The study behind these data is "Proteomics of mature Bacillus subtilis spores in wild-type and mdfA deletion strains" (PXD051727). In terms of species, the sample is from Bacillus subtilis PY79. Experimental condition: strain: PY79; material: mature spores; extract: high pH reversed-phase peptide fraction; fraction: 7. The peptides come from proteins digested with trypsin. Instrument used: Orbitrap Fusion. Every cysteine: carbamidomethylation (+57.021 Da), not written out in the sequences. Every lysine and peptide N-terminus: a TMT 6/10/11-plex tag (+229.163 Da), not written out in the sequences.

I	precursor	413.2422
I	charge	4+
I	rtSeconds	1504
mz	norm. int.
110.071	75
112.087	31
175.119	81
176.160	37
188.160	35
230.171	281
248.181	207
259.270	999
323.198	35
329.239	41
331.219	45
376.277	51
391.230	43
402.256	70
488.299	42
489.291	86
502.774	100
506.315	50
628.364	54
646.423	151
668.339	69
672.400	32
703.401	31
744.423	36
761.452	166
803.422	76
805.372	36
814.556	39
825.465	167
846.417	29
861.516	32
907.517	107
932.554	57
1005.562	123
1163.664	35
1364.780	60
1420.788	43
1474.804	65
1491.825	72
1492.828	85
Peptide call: TASRPFDKNR [0.99]
Molecular formula: C66[13C]8H122N20[15N]2O20 | Bonds covered: 7 of 9 | Protein's organism: Bacillus subtilis
Interpreted peaks: y1 175.119; y3 646.423; y4 761.452; y6 1005.562; b1 331.219; b2 402.256; b3 489.291; b4 2+ 323.198; b7 2+ 502.774; y4-NH3 744.423; b4-NH3 628.364; b8-H2O 2+ 672.400; imm. R-NH3 112.087; tag ion 230.171